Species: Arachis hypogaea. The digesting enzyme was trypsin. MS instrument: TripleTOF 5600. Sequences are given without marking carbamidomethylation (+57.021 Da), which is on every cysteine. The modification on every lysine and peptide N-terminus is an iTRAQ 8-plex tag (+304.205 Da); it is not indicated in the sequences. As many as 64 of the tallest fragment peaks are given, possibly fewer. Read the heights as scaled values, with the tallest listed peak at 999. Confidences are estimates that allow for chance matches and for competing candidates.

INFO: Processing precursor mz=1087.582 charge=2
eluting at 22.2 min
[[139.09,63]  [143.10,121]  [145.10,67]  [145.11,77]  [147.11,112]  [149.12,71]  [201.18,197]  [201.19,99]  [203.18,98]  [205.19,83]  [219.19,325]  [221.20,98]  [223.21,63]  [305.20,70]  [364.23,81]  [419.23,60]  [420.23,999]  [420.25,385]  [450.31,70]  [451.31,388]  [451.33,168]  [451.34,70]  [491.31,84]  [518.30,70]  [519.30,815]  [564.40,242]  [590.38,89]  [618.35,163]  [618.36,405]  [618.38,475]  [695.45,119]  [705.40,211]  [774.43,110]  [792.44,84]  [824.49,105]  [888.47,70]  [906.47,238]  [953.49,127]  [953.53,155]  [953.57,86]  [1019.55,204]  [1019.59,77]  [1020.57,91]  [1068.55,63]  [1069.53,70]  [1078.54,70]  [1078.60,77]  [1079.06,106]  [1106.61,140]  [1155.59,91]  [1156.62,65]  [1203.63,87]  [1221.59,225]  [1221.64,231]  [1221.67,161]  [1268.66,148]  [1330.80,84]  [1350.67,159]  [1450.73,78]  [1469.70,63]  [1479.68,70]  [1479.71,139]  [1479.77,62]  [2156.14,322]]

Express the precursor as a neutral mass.
With 1.00728 as the proton mass, (m/z − 1.00728) × 2 = 2173.149 Da.

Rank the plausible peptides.
DVVSSNLSDEEMLK
Posterior probability: 99%

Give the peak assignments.
y1 451.31
y2 564.40
y3 695.45
y4 824.49
y5 953.53
y6 1068.55
y7 1155.59
y8 1268.66
b1 420.23
b2 519.30
b3 618.38
b4 705.40
b5 792.44
b6 906.47
b7 1019.55
b8 1106.61
b9 1221.64
b10 1350.67
b11 1479.71
b5-H2O 774.43
b6-H2O 888.47
b9-H2O 1203.63
a2 491.31
a3 590.38
a8 1078.60
parent-NH3++ 1079.06

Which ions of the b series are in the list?
b1, b2, b3, b4, b5, b6, b7, b8, b9, b10 and b11.

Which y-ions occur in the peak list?
y1, y2, y3, y4, y5, y6, y7 and y8.

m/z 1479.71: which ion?
m/z 1479.71 represents b11, namely the first 11 residues (DVVSSNLSDEE), charge 1+.